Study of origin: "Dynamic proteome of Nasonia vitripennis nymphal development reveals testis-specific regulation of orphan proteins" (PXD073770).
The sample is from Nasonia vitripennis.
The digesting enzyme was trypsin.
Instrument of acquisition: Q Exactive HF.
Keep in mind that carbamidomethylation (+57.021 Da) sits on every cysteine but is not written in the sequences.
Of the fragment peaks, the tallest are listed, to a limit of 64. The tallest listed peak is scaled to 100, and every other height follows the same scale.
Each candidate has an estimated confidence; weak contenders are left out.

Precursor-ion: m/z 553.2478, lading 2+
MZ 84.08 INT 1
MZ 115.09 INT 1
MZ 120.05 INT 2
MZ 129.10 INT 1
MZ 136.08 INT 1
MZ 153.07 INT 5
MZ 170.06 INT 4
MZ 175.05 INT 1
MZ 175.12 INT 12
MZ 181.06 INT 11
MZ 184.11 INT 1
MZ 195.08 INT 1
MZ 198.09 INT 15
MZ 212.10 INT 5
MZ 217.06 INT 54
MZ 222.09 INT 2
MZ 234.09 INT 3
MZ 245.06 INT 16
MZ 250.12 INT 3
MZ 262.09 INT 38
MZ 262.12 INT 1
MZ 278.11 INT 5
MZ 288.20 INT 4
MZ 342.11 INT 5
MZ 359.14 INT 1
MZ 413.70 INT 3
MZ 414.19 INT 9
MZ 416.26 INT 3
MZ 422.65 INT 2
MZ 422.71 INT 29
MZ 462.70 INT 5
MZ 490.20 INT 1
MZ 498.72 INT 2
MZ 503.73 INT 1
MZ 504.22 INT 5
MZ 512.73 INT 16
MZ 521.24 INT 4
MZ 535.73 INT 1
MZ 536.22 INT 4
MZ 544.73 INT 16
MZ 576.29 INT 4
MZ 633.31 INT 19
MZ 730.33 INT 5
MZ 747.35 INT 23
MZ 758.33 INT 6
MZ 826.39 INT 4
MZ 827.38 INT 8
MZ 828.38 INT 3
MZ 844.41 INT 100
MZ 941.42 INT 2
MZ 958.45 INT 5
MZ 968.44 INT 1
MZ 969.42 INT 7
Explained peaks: y1 at 175.12, y2 at 288.20, y3 at 416.26, y4 at 576.29, y5 at 633.31, y6 at 747.35, y7 at 844.41, y7^2+ at 422.71, y8 at 958.45, b2 at 262.09, b3 at 359.14, y6-NH3 at 730.33, y7-NH3 at 827.38, y7-NH3^2+ at 414.19, y8-NH3 at 941.42, b2-CH4SO at 198.09, b2-NH3 at 245.06, b3-NH3 at 342.11, a1 at 120.05, a2 at 234.09, p-CH4SO^2+ at 521.24, p-NH3^2+ at 544.73, int(NP-CO) at 184.11, int(NP) at 212.10
ID: M[Oxidation]NPNGCQIR (confidence 0.99)
PTMs: oxidation on M1
Elemental formula: C42H72N16O15S2
Calculated mass: 1104.4804 Da
Error: +0.5 ppm
Matched intensity: 68%
Bond coverage: 8 of 8
Source protein: Chitin-binding type-2 domain-containing protein (100122740, A0A7M7HDI1)
Position in protein: 223-231
Protein's organism: Nasonia vitripennis